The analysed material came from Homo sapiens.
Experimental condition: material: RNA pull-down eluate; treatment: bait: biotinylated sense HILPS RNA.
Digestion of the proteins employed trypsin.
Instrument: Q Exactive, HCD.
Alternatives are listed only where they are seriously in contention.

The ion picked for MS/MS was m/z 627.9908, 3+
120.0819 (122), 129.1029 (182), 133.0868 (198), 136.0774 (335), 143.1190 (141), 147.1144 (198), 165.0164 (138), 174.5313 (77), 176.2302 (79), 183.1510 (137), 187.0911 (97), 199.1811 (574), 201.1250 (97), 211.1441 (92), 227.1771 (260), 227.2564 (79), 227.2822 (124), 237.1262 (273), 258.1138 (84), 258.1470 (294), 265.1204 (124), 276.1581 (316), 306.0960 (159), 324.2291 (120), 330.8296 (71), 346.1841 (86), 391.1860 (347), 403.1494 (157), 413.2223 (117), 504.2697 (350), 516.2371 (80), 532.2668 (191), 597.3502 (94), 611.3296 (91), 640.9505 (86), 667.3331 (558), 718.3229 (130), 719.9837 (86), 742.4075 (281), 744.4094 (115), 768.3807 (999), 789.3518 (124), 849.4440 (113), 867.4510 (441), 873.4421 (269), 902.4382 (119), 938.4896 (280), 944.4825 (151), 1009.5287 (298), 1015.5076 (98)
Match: M[Oxidation]VVAQQLASALSYLEN[Deamidated]K
How sure: more likely than not
Peak annotations:
  147.1144 y1
  391.1860 y3
  504.2697 y4
  667.3331 y5
  867.4510 y7
  938.4896 y8
  346.1841 b3
  944.4825 b9
  129.1029 y1-18
  187.0911 y3-18(2+)
  849.4440 y7-18
  136.0774 imm(Y)